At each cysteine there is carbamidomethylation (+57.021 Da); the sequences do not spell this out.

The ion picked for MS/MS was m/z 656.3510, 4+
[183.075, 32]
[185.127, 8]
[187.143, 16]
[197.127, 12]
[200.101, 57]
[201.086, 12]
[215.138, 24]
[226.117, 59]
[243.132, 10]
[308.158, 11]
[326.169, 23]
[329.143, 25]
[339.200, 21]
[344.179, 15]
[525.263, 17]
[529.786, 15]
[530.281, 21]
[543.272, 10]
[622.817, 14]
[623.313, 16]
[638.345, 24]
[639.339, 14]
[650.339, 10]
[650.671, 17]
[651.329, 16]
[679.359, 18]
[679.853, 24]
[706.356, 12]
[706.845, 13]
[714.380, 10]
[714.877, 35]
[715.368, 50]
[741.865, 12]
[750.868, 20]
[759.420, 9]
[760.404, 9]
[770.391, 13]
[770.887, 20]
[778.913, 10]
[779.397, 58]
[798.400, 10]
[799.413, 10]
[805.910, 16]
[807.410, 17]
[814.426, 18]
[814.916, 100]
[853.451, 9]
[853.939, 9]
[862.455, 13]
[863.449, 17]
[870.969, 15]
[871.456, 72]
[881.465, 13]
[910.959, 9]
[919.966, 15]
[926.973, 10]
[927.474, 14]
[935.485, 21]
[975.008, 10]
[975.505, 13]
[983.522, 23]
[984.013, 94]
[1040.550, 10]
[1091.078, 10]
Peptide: AQELTLPQIAQ(+0.98)AIADLADRARNN(+0.98)K
How sure: toss-up
Alternative assignments: AQELTLPQIAQ(+0.98)AIADLADRARN(+0.98)NK (long shot); AQELTLPQIAQAIADLADRARN(+0.98)N(+0.98)K (long shot)
Same sequence; the site is what is uncertain.
Neutral mass: 2621.375 Da
Ion assignments, taking the likeliest candidate:
y6	759.42
y9 2+	529.79
y11 2+	622.82
y12 2+	679.36
y13 2+	714.88
y14 2+	779.40
y15 2+	814.92
y16 2+	871.46
y17 2+	935.49
y18 2+	984.01
y19 2+	1040.55
y20 2+	1091.08
b2	200.10
b3	329.14
b5	543.27
b8	881.47
y8-H2O	927.47
y14-H2O 2+	770.39
y14-NH3 2+	770.89
y15-H2O 2+	805.91
y16-H2O 2+	862.46
y17-NH3 2+	926.97
y18-H2O 2+	975.01
y18-NH3 2+	975.51
b2-NH3	183.08
b5-H2O	525.26
b6-H2O	638.35
b8-H2O	863.45
int IA	185.13
int LT-CO	187.14
int LT-H2O	197.13
int AQ(+0.98)	201.09
int LT	215.14
int PQ	226.12
int EL	243.13
int ELT-H2O	326.17
int LPQ	339.20
int ELT	344.18
y11 2+ 13C	623.31

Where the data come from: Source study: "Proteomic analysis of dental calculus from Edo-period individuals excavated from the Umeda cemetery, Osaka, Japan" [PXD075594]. Calculus (<10 mg) decalcified with EDTA (Tryps-IN protocol); EDTA supernatant and washed pellet fractions digested with trypsin and Lys-C, C18 StageTip cleanup; LC-MS/MS on Orbitrap Q Exactive Plus. Proteolysis: trypsin. Fragmentation: HCD; instrument: Q Exactive Plus.